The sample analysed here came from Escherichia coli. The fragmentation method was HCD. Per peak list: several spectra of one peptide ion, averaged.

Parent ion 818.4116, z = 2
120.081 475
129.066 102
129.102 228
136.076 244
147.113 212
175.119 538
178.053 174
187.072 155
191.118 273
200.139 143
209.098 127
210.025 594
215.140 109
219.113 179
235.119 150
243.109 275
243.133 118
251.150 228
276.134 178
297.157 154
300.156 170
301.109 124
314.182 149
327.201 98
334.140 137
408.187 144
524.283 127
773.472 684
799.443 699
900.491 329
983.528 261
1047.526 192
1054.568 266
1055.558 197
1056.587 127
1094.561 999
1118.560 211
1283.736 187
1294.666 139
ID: AFGELAM[+15.9949]TPQSQALR (99%)
PTMs: oxidation on M7; Molecular formula: C70H114N20O23S; Calculated monoisotopic mass: 1634.8086 Da; Bonds covered: 7 of 14; Source protein: Fatty acid oxidation complex subunit alpha (fadJ, P77399); Residues: 272-286; Organism: Escherichia coli; Residues whose order the peaks leave open: A1-F2, E4-L5, P9-L14
Interpreted peaks: 120.08 [immonium F], 175.12 [y1+], 191.12 [a2+], 219.11 [b2+], 276.13 [b3+], 300.16 [int(GEL)], 334.14 [int(FGE)], 799.44 [y7+], 900.49 [y8+], 983.53 [y9-CH4SO+], 1047.53 [y9+], 1054.57 [y10-CH4SO+], 1055.56 [y10-CH4SO+ M+1], 1118.56 [y10+]